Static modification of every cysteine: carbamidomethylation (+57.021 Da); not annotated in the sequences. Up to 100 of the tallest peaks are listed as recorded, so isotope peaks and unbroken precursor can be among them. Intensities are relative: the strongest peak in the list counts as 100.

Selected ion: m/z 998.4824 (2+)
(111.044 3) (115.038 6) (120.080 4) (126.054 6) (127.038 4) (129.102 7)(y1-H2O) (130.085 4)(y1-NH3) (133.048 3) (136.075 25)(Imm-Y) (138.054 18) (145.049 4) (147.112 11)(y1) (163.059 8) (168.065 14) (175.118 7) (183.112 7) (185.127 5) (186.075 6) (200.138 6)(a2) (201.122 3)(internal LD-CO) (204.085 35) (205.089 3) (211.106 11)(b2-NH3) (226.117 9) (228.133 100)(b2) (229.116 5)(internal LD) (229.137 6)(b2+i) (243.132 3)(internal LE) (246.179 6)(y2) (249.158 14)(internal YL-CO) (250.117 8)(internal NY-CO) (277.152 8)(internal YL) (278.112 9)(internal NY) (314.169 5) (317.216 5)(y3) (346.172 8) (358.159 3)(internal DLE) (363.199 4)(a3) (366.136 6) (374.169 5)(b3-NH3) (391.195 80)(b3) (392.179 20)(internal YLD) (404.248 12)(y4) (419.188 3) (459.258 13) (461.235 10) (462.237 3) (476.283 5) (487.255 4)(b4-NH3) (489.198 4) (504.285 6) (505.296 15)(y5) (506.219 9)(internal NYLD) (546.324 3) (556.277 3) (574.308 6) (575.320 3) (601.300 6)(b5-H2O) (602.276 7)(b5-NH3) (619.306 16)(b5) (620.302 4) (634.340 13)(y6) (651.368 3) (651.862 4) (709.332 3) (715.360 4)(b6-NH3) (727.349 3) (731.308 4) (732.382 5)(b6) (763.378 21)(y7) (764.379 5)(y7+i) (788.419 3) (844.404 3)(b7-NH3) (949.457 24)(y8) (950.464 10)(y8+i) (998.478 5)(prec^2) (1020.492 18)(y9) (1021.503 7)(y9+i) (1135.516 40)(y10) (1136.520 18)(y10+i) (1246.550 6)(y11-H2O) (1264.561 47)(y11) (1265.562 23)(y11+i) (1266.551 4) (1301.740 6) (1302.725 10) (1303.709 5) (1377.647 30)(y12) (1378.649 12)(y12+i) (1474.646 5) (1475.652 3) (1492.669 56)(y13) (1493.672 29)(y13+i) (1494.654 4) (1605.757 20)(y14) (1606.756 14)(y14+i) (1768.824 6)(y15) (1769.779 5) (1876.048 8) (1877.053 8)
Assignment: LNYLDLEDAWEETSAVK
Match confidence: 0.99
Competing matches: none close
Calculated monoisotopic mass: 1994.9473 Da
Share of listed intensity explained: 73%
Backbone bonds with an ion: 15 of 16
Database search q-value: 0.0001
Order taken from the database: L1-N2

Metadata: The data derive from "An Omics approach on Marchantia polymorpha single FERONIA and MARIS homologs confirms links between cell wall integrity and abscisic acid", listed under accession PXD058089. The biological material was derived from Marchantia polymorpha. Sample details: run type: fraction series; material: thallus with rhizoids; pooled conditions: Tak-1, Tak-2, Mpfer-1, Mpmri-1; extract: strong cation exchange fractionation; fraction: SCX fraction 6. Digestion protease: trypsin. Fragmentation: HCD; instrument: Q Exactive Plus.